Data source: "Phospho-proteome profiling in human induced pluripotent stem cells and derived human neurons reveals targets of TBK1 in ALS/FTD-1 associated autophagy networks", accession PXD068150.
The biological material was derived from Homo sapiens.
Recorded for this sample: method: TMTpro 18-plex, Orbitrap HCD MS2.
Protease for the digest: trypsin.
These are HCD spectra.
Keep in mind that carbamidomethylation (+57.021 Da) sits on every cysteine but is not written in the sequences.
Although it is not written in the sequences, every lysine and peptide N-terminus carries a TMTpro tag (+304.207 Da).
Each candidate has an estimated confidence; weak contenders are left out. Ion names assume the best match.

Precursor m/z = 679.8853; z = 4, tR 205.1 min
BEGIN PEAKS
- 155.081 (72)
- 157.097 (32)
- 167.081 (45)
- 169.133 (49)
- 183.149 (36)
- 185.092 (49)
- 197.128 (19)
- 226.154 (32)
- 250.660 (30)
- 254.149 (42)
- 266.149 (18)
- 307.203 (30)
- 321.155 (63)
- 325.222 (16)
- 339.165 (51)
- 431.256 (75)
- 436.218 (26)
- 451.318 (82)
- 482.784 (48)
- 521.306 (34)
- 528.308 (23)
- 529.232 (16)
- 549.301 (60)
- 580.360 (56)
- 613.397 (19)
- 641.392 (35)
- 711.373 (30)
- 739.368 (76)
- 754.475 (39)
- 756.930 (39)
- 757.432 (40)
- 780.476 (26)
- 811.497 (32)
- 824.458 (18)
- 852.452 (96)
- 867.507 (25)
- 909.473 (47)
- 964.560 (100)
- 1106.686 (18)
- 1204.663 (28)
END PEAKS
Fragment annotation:
964.560  y6
852.452  b5
451.318  y1
739.368  b4
431.256  b2-H3PO4
155.081  int. GP
549.301  int. PGPSPI
580.360  y2
339.165  int. PGPS
169.133  int. PV-CO
185.092  int. PS
482.784  y6++
909.473  b6
167.081  int. PS-H2O
254.149  int. GPV
757.432  y12++ 13C
756.930  y12++
754.475  b5-H3PO4
641.392  b4-H3PO4
811.497  b6-H3PO4
157.097  int. PS-CO
711.373  a4
1204.663  b9
780.476  y4
436.218  int. PGPSP
867.507  y5
528.308  b3-H3PO4
197.128  int. PV
1106.686  b9-H3PO4
824.458  a5
529.232  b2
Match: GS[Phospho]PLLGPVVPGPSPIPSVTEK - 0.99
Mods: phosphorylation on S2; Molecular formula: C109[13C]14H205N24[15N]4O37P; Monoisotopic mass: 2715.5109 Da; Precursor error: +0.4 ppm; Intensity explained: 83%; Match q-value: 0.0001; Protein: Centromere protein F (CENPF, P49454); Taxon: Homo sapiens; Precursor neutral mass: 2715.512 Da; Residues whose order the peaks leave open: G1-S2, P3-L4, P7-V9, P10-I15, V18-T19